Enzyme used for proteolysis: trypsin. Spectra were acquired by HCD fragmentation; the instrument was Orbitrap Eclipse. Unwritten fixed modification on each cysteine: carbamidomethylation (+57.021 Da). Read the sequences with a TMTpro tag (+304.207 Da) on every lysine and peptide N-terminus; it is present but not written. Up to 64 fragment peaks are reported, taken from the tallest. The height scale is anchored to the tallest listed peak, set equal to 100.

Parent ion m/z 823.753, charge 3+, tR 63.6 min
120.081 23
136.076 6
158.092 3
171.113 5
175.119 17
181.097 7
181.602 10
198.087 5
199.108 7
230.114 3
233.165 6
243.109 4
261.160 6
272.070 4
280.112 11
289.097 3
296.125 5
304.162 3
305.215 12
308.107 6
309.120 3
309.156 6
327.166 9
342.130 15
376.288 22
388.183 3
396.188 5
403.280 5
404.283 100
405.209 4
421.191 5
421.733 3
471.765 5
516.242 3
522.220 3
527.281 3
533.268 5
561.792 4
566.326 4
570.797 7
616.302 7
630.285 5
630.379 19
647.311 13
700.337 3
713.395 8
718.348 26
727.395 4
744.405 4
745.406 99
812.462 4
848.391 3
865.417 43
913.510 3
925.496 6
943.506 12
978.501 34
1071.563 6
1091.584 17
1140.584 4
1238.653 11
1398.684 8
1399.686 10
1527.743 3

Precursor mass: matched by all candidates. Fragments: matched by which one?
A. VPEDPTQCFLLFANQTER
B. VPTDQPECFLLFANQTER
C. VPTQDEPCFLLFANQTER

A

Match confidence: 99%
Peak labels: 175.119 [y1+ +R], 304.162 [y2+ +E], 405.209 [y3+ +T], 533.268 [y4+ +Q], 647.311 [y5+ +N], 718.348 [y6+ +A], 865.417 [y7+ +F], 978.501 [y8+ +L], 1091.584 [y9+ +L], 1238.653 [y10+ +F], 1398.684 [y11+ +C], 404.283 [b1+ +V], 630.379 [b3+ +PE], 745.406 [b4+ +D], 943.506 [b6+ +PT], 1071.563 [b7+ +Q], 158.092 [y1-NH3+], 388.183 [y3-NH3+], 516.242 [y4-NH3+], 630.285 [y5-NH3+], 700.337 [y6-H2O+], 848.391 [y7-NH3+], 727.395 [b4-H2O+], 925.496 [b6-H2O+], 376.288 [a1+], 171.113 [internal PT-CO], 181.097 [internal PT-H2O], 199.108 [internal PT], 230.114 [internal TQ], 233.165 [internal FL-CO], 243.109 [internal NQ], 261.160 [internal FL], 280.112 [internal CF-CO], 289.097 [internal QC], 308.107 [internal CF], 309.156 [internal PTQ-H2O], 327.166 [internal PTQ], 342.130 [internal PED], 421.191 [internal CFL], 120.081 [immonium F], 305.215 [whole tag], 1399.686 [y11+ isotope]